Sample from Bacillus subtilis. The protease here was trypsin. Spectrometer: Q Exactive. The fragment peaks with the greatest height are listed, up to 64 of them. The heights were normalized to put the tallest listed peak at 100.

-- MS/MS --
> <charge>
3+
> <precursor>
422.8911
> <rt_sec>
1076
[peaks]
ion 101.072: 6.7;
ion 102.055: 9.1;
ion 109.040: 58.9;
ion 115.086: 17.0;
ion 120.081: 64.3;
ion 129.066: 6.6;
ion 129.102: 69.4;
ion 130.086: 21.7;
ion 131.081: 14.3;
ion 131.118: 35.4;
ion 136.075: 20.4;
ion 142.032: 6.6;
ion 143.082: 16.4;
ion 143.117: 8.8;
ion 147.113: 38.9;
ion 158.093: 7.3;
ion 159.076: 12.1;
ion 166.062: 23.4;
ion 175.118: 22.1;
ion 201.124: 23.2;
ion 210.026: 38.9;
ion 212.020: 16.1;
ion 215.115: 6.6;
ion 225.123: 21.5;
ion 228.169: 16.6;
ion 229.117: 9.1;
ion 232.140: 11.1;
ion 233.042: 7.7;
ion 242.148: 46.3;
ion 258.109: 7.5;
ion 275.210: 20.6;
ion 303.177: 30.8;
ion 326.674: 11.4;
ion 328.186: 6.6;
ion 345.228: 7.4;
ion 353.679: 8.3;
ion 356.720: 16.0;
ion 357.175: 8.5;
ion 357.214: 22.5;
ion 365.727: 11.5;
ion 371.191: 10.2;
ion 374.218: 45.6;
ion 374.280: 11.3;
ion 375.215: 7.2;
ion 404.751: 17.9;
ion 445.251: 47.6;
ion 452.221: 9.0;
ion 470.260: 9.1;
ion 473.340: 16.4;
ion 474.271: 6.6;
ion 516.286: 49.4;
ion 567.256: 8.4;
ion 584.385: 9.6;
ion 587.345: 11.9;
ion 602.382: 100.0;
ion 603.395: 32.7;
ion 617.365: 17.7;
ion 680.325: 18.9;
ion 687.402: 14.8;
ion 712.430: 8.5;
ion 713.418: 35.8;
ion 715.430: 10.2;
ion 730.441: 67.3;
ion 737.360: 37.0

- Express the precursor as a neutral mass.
  Taking the proton mass 1.00728 off the m/z and then multiplying by 3 gives 1265.651 Da.

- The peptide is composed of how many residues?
  12 residues long.

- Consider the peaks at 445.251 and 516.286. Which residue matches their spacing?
  The peaks are 71.035 apart, matching alanine (A) with residue mass 71.037.

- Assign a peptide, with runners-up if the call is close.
  FKEQFAAAAAGR [very strong]

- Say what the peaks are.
  101.072 is Imm-Q; 102.055 is Imm-E; 120.081 is Imm-F; 158.093 is y1-NH3; 175.118 is y1; 215.115 is y2-NH3; 232.140 is y2; 303.177 is y3; 374.218 is y4; 445.251 is y5; 516.286 is y6

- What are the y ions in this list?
  y1, y2, y3, y4, y5 and y6.

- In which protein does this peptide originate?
  Superoxide dismutase [Mn] (sodA, P54375), residues 115 to 126.

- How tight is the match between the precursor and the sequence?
  Theoretical m/z = 422.8912, thus error = -0.2 ppm.

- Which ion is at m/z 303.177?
  Ion: y3. m/z: 303.177. Corresponds to the last 3 residues (AGR), charge 1+.